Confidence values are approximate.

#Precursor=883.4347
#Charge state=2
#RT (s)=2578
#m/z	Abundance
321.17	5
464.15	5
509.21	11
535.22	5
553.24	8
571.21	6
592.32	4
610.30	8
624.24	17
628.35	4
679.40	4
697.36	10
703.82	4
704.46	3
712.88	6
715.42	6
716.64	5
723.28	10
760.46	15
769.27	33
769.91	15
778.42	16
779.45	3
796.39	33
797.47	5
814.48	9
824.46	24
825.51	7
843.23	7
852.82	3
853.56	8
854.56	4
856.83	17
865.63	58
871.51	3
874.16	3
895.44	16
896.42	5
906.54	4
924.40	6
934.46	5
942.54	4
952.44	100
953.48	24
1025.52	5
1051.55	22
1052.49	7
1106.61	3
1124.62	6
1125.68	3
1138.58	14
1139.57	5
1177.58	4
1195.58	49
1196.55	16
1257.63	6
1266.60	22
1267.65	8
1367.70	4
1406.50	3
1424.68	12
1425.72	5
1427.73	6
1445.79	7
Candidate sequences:
1. EVIGTAGSVGATVDGMSSK, 99%
Modifications: none | Elemental formula: C72H124N20O29S | Monoisotopic mass: 1764.8564 Da | Mass error: -0.9 ppm | Bond coverage: 14 of 18 | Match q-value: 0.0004 | Observed mass: 1764.855 Da | Order taken from the database: E1-V2, G15-M16, S17-K19
Peaks accounted for:
321.17 → y3
509.21 → y5
624.24 → y6
723.28 → y7
824.46 → y8
895.44 → y9
952.44 → y10
1051.55 → y11
1138.58 → y12
1195.58 → y13
1266.60 → y14
1367.70 → y15
1424.68 → y16
712.88 → y16++
769.27 → y17++
571.21 → b6
628.35 → b7
715.42 → b8
814.48 → b9
871.51 → b10
942.54 → b11
1257.63 → b14
1445.79 → b16
934.46 → y10-H2O
1177.58 → y13-H2O
760.46 → y17-H2O++
553.24 → b6-H2O
610.30 → b7-H2O
697.36 → b8-H2O
796.39 → b9-H2O
853.56 → b10-H2O
924.40 → b11-H2O
1025.52 → b12-H2O
1124.62 → b13-H2O
1427.73 → b16-H2O
797.47 → b9-H2O isotope
825.51 → y8 isotope
854.56 → b10-H2O isotope
896.42 → y9 isotope
953.48 → y10 isotope
1052.49 → y11 isotope
1125.68 → b13-H2O isotope
1139.57 → y12 isotope
1196.55 → y13 isotope
1267.65 → y14 isotope
1425.72 → y16 isotope

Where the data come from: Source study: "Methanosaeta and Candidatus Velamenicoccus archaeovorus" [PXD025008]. Sample details: run type: fraction series; organism: Methanosaeta and Candidatus Velamenicoccus archaeovorus (enrichment culture); material: cells; medium: methanogenic medium with limonene as carbon source; fraction: gel slice 10. Proteolysis was carried out with trypsin. Spectra from LTQ Orbitrap Velos, fragmentation method CID. Fragment m/z values are accurate only to about 0.5.